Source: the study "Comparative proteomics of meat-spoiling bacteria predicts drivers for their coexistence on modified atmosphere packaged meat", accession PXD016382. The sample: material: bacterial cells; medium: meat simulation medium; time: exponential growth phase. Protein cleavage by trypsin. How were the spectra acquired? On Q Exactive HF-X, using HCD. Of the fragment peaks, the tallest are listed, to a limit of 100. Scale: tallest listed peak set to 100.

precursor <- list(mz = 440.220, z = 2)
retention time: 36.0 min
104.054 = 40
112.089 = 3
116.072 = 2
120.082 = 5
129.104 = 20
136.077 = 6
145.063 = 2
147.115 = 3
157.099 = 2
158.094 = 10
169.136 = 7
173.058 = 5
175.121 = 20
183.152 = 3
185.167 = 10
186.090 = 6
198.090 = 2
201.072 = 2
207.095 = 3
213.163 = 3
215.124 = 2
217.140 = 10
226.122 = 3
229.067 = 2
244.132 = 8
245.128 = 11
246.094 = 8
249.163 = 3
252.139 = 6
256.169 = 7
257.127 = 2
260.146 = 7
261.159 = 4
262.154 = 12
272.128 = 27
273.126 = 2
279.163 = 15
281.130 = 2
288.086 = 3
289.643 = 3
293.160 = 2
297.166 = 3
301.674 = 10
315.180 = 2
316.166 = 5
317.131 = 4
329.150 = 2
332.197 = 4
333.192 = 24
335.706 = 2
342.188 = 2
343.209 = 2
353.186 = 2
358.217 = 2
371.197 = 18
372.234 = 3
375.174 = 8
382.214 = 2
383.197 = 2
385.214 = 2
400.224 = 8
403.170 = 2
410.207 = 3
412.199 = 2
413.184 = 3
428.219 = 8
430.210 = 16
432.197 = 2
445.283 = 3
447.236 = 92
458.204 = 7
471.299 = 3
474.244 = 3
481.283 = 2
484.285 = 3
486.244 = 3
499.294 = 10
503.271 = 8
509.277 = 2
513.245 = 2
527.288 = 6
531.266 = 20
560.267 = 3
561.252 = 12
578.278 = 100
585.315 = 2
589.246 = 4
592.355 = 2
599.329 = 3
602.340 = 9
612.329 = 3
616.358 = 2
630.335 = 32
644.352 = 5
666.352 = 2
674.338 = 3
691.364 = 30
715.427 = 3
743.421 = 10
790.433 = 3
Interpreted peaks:
Imm-F: 120.082
y1-H2O+: 129.104
a2+: 145.063
y1+: 147.115
b2+: 173.058
y2-NH3+: 244.132
y2+: 261.159
b3+: 288.086
y3+: 332.197
y4+: 445.283
y5+: 592.355
Proposed peptide: DGDFLANK
Estimated probability: 0.90
Competing matches: none found
Monoisotopic mass: 878.4134 Da
Share of listed intensity explained: 7%
Backbone bonds with an ion: 6 of 7
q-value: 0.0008
Measured neutral mass: 878.425 Da
Residues the ladder does not order: D1-G2
Apparently also in the isolation window: MKDGVVIMNASR, charge 3, m/z 440.90; its peaks: y1+ 175.121, b2+ 260.146, y2+ 262.154, y3+ 333.192, b3+ 375.174, b4+ 432.197, y4+ 447.236, b5+ 531.266, y5+ 578.278, b6+ 630.335, y6+ 691.364, b7+ 743.421, y7+ 790.433